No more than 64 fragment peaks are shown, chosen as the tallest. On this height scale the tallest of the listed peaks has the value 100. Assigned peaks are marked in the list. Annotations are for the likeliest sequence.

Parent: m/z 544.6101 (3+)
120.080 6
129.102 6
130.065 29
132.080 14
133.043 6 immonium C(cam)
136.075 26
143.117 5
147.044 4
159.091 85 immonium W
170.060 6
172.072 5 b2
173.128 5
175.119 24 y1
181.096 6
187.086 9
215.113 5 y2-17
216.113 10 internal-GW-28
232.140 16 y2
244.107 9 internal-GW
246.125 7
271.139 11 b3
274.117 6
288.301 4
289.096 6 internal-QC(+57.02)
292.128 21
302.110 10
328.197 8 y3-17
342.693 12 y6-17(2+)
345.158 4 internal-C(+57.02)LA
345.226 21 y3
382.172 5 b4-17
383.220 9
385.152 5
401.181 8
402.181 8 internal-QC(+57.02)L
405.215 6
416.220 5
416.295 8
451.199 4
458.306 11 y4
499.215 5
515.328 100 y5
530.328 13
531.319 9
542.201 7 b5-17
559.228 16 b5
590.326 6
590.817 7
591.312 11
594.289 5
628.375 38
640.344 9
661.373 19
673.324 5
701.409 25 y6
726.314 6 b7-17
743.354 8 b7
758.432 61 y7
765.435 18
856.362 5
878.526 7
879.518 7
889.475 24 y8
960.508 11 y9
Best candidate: NGVQC(+57.02)LAMGWGLLGR
Certainty: 99%
Modifications: carbamidomethylation on C5 | Chemical formula: C70H114N22O19S2 | Cleavages seen: 12 of 14 | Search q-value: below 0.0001 | Species: Homo sapiens | Order taken from the database: N1-G2, Q4-C5

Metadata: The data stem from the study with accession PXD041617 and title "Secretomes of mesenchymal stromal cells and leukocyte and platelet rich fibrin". Organism(s): Homo sapiens. Sample details: material: L-PRF conditioned medium; extract: conditioned medium, 3 kDa ultrafiltration. Proteins were proteolysed with trypsin. Which instrument and fragmentation? LTQ Orbitrap Elite and HCD.